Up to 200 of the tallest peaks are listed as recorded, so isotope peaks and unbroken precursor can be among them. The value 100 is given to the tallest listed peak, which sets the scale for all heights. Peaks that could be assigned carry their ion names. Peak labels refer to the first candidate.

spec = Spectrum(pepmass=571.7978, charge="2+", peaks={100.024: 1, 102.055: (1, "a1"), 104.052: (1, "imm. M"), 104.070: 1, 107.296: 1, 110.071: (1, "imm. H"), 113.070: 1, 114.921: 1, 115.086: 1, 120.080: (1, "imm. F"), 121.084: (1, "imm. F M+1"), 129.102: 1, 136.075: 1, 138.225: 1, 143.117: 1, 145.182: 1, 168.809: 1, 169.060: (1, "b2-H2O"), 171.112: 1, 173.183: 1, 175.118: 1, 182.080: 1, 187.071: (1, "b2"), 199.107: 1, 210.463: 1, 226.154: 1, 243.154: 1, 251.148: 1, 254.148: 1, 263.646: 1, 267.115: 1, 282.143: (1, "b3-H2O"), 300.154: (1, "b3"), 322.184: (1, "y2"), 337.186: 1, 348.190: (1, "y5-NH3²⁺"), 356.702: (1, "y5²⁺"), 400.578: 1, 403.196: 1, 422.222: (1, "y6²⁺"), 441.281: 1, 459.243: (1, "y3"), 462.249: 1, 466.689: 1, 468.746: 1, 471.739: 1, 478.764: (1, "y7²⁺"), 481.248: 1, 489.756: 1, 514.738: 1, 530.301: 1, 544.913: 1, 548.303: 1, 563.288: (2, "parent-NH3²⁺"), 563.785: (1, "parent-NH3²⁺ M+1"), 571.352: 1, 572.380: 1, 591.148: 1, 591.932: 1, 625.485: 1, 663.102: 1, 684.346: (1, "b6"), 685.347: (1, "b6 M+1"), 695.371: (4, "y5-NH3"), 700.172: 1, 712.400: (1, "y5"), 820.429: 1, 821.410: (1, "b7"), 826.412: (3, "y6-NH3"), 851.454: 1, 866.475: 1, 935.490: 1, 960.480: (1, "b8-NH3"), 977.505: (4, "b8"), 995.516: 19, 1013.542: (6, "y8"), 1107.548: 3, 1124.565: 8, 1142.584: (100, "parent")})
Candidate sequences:
- EGIMPRHRF (prob. 90%)
Modified residues: none; Calculated monoisotopic mass: 1141.5815 Da; Explained intensity: 76%; Bond coverage: 7 of 8; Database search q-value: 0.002; Observed mass: 1141.581 Da

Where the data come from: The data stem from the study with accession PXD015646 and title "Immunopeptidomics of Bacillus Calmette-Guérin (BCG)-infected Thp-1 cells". Sample details: organism: Homo sapiens infected with Mycobacterium bovis BCG; strain: THP-1; material: macrophage-like cells (PMA-differentiated); treatment: infection with BCG-GFP; extract: HLA class I-bound peptides (W6/32 immunoprecipitation); fraction: pooled odd HPLC fractions. These are peptides measured without any protease digest. What were the spectra measured on? Orbitrap Fusion Lumos.